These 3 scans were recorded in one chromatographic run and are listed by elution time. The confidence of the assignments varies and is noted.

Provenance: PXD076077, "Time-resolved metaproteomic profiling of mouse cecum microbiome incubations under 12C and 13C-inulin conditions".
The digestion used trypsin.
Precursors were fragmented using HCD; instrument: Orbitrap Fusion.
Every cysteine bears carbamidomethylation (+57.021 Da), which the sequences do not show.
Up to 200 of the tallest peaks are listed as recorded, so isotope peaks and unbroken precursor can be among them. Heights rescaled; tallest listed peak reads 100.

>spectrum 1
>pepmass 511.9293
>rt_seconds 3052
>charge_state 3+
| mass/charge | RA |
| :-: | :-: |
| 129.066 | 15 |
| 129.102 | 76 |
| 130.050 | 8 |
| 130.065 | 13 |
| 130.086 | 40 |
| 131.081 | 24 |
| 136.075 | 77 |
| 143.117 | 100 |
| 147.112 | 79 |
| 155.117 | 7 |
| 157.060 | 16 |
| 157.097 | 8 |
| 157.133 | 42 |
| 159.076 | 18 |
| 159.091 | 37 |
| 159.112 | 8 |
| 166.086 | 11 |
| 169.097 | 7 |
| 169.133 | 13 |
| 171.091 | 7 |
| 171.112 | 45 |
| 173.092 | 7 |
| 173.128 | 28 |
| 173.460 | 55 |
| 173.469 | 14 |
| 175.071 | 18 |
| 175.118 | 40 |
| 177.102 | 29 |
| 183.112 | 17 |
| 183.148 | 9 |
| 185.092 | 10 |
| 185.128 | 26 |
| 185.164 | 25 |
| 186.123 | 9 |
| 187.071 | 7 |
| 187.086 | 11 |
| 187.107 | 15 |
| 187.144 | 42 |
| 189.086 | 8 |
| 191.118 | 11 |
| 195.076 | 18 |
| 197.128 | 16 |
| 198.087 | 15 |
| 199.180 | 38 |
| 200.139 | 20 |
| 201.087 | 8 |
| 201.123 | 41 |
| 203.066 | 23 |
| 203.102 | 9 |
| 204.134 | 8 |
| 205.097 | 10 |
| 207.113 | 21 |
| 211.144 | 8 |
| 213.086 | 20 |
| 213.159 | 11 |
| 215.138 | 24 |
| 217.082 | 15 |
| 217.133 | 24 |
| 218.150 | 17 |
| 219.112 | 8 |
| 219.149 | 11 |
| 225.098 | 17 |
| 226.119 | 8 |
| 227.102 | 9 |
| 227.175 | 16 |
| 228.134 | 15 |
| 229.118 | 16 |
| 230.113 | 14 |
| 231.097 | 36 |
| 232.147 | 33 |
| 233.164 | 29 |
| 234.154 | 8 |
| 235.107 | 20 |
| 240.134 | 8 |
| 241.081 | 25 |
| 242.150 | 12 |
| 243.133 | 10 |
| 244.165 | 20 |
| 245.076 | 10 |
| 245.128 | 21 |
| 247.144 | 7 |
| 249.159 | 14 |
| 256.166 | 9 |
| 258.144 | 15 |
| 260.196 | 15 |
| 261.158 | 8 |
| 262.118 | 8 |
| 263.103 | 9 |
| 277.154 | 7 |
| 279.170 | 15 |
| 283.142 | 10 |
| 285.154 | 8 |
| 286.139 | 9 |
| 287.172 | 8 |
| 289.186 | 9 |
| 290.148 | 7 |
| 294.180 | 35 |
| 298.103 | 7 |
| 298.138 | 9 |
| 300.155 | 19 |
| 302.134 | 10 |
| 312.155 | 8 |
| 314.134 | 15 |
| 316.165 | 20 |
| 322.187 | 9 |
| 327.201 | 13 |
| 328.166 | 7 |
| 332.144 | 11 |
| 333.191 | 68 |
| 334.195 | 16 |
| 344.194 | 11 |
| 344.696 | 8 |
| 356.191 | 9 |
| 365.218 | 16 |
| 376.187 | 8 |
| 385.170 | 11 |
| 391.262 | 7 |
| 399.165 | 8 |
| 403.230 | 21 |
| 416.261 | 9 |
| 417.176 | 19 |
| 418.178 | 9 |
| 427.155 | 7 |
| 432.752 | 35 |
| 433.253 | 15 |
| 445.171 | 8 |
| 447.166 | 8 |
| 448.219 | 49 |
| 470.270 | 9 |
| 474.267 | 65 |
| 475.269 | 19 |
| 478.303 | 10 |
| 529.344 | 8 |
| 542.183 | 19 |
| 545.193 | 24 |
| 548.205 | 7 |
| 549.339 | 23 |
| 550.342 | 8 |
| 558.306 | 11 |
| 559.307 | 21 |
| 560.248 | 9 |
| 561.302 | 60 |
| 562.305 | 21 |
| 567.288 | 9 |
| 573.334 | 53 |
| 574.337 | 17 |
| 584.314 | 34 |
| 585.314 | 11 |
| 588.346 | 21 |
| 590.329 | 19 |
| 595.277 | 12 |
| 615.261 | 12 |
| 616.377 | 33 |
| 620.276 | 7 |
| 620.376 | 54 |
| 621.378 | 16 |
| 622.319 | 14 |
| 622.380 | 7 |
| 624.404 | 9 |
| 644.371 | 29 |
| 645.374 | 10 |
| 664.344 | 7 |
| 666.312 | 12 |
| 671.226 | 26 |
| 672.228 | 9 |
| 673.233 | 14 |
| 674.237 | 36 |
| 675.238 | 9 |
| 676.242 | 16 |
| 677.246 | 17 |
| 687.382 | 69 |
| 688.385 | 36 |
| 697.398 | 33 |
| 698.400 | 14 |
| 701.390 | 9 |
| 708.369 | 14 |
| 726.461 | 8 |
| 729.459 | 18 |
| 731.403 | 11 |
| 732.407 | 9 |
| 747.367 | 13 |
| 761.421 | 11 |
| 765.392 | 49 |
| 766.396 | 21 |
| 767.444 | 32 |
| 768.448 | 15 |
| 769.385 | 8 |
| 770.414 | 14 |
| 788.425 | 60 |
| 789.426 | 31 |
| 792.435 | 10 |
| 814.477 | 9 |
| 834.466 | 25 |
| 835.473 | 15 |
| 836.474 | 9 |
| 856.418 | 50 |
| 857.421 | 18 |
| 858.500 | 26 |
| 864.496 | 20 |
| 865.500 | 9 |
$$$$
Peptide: SDVTETIGSAVANAAK
Confidence: firm, 99%
Fragment matches:
mz,ion
147.112,y1 +K
218.150,y2 +A
289.186,y3 +A
403.230,y4 +N
474.267,y5 +A
573.334,y6 +V
287.172,y6^2+
644.371,y7 +A
731.403,y8 +S
788.425,y9 +G
203.066,b2 +SD
302.134,b3 +V
129.102,y1-H2O
130.086,y1-NH3
200.139,y2-H2O
201.123,y2-NH3
770.414,y9-H2O
385.170,b4-H2O
615.261,b6-H2O
175.071,a2
475.269,y5 13C
574.337,y6 13C
645.374,y7 13C
732.407,y8 13C
789.426,y9 13C

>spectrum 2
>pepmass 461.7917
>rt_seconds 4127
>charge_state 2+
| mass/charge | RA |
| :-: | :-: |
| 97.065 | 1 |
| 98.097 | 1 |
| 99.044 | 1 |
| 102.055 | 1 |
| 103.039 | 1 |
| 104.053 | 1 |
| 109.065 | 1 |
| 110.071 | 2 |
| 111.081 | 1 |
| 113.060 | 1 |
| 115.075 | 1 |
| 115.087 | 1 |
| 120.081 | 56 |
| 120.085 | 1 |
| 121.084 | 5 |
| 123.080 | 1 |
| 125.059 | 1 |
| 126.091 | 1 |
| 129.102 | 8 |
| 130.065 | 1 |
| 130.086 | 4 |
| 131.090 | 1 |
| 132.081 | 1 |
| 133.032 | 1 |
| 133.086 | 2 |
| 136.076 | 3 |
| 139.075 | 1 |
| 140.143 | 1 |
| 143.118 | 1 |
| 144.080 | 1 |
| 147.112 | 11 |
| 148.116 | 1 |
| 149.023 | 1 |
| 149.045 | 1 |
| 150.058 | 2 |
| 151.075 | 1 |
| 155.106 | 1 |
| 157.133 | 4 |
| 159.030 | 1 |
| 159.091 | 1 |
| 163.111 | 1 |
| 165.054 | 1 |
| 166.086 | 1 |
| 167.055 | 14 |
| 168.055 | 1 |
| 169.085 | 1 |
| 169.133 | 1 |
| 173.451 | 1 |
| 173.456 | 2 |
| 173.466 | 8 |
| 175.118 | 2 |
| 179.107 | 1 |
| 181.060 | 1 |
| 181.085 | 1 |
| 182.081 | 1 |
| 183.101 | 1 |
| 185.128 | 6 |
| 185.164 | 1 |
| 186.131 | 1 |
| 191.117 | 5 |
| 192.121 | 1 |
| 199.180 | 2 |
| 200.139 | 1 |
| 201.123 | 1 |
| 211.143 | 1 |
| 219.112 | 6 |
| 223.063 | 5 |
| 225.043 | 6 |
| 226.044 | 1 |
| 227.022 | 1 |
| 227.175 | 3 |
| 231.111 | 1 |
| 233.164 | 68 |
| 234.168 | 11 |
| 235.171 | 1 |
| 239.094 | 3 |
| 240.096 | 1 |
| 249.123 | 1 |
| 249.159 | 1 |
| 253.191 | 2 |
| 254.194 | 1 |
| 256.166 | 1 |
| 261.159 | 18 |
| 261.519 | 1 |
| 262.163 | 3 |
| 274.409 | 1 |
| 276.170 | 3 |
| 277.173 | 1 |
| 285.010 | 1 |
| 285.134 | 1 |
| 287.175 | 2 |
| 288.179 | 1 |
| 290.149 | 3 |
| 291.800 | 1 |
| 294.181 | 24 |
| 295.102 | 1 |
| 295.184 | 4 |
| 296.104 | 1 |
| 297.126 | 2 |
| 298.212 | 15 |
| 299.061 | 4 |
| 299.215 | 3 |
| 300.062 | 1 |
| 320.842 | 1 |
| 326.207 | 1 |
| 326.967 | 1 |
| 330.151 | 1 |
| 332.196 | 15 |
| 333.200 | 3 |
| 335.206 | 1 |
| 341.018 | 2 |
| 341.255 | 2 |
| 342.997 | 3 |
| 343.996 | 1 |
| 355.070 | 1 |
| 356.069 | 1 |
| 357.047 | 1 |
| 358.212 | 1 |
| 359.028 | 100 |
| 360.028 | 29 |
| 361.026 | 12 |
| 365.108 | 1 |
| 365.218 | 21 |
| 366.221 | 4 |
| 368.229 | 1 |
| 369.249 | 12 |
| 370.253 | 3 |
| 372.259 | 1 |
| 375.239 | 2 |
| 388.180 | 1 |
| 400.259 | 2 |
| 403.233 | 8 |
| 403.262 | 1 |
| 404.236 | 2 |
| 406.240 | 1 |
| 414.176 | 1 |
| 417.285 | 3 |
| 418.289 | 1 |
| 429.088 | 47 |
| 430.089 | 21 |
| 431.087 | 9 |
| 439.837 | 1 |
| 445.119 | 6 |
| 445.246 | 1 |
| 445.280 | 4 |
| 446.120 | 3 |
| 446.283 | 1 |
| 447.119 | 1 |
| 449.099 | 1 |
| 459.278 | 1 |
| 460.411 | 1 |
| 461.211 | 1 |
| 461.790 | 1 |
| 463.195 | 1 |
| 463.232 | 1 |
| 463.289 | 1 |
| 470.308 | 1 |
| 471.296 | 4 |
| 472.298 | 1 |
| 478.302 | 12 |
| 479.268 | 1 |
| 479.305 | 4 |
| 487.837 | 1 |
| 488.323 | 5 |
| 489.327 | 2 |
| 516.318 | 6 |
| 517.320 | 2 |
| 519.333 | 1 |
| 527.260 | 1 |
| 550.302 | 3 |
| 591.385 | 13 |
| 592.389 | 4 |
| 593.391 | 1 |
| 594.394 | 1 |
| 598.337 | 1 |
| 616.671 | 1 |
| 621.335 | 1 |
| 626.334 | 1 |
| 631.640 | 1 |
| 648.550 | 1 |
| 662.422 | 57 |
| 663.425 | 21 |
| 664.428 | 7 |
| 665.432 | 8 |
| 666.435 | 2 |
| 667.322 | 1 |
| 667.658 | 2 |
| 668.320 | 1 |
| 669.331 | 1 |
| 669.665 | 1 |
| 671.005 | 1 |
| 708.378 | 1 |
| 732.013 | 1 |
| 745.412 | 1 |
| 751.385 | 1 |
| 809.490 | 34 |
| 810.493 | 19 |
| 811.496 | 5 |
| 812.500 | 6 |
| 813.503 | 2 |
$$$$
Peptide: IFALLAFK
Confidence: fair, 70%
Also possible: IFALIAFK, speculative, 25%
Fragment matches (top candidate):
mz,ion
147.112,y1 +K
294.181,y2 +F
365.218,y3 +A
478.302,y4 +L
591.385,y5 +L
662.422,y6 +A
809.490,y7 +F
261.159,b2 +IF
332.196,b3 +A
445.280,b4 +L
129.102,y1-H2O
130.086,y1-NH3
276.170,y2-H2O
233.164,a2
417.285,a4
461.790,prec^2+
157.133,internal-AL-CO
185.128,internal-AL
191.117,internal-FA-CO
199.180,internal-LL-CO
219.112,internal-FA
227.175,internal-LL
298.212,internal-ALL
369.249,internal-ALLA
120.081,imm F
121.084,imm F 13C
131.090,y1-NH3 13C
148.116,y1 13C
186.131,internal-AL 13C
192.121,internal-FA-CO 13C
234.168,a2 13C
235.171,a2 13C2
262.163,b2 13C
277.173,y2-H2O 13C
295.184,y2 13C
299.215,internal-ALL 13C
333.200,b3 13C
366.221,y3 13C
370.253,internal-ALLA 13C
418.289,a4 13C
446.283,b4 13C
479.305,y4 13C
592.389,y5 13C
593.391,y5 13C2
663.425,y6 13C
664.428,y6 13C2
810.493,y7 13C
811.496,y7 13C2

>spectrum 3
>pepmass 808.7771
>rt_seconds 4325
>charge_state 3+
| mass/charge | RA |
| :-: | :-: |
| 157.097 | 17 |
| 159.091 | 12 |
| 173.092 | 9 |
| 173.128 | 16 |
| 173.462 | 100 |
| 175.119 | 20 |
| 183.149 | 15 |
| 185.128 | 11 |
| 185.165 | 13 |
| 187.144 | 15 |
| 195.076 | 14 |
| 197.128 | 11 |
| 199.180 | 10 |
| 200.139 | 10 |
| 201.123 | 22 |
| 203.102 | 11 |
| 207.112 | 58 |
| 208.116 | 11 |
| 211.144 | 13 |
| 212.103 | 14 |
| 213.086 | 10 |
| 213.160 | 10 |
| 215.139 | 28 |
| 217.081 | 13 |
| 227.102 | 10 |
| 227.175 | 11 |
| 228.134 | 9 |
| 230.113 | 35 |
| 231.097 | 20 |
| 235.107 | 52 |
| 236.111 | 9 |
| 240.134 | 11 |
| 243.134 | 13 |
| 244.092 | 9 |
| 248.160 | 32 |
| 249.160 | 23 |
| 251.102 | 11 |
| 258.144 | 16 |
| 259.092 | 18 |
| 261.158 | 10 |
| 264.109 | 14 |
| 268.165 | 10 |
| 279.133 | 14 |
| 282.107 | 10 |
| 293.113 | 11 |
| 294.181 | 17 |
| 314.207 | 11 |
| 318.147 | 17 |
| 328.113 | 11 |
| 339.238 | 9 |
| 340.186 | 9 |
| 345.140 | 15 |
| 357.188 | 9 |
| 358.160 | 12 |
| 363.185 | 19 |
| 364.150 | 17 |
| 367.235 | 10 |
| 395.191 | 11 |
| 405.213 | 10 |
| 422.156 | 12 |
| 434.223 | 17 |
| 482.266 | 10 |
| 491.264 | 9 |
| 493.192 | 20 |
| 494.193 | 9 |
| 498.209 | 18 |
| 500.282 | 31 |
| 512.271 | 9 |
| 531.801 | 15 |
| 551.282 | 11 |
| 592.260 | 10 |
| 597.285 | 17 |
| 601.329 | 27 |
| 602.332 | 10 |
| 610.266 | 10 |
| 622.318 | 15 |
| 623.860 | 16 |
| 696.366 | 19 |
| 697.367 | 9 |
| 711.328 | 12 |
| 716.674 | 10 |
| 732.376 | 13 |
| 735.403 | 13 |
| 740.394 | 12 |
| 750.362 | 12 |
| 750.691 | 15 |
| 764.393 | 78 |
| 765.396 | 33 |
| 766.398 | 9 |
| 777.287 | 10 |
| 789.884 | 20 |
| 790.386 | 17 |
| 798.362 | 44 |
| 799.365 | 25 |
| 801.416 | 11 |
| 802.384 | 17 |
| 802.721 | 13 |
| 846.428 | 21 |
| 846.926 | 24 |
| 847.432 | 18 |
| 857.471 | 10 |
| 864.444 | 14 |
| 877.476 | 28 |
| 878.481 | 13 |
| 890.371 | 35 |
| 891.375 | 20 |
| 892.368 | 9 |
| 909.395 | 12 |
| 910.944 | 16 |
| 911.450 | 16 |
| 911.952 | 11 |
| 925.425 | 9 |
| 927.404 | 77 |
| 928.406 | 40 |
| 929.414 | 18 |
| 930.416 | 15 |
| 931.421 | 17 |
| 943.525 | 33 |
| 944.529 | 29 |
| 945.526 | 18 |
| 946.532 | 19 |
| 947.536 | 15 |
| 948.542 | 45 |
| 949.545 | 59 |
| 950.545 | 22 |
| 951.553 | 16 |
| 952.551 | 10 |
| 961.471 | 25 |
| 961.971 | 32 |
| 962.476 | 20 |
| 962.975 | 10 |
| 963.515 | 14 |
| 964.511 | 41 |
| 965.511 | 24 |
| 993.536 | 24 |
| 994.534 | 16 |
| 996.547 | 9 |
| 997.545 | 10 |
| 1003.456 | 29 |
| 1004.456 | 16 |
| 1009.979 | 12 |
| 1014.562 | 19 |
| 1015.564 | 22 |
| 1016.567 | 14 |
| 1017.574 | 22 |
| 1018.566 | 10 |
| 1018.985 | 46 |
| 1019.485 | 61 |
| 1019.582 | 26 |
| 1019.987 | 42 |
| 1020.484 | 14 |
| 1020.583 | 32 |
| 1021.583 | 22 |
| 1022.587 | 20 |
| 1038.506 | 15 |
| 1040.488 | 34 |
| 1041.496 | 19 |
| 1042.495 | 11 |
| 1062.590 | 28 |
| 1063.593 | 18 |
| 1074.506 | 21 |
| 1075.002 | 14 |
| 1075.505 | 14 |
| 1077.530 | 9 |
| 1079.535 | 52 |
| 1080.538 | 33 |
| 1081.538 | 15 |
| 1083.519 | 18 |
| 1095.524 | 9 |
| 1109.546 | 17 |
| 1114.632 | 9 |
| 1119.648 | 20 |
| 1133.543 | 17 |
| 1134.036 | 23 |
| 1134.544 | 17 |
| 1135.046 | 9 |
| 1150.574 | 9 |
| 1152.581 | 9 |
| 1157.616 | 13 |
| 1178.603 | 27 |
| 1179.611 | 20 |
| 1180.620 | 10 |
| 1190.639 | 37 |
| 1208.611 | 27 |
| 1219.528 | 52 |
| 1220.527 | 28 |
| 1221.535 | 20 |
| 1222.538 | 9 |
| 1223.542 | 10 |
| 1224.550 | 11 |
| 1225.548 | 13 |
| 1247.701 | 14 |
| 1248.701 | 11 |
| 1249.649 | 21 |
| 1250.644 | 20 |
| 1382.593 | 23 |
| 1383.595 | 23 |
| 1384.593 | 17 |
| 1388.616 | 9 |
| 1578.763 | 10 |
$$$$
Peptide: NKNPELPIGVIAVDSIYTPVER
Confidence: firm, 99%
Fragment matches:
mz,ion
175.119,y1 +R
500.282,y4 +PVE
601.329,y5 +T
764.393,y6 +Y
877.476,y7 +I
964.511,y8 +S
1079.535,y9 +D
1178.603,y10 +V
1249.649,y11 +A
357.188,b3 +NKN
696.366,b6 +PEL
963.515,b9 +PIG
482.266,b9^2+
1062.590,b10 +V
531.801,b10^2+
623.860,b12^2+ +IA
602.332,y5 13C
697.367,b6 13C
765.396,y6 13C
766.398,y6 13C2
878.481,y7 13C
965.511,y8 13C
1063.593,b10 13C
1080.538,y9 13C
1081.538,y9 13C2
1179.611,y10 13C
1180.620,y10 13C2
1250.644,y11 13C
Looks chimeric with: GVTQDTELDENDLKELAEQFK (3+), giving b2 157.097, b3 258.144, y2 294.181, y4 551.282, y5 622.318, y6 735.403, y7 864.444, y13 1578.763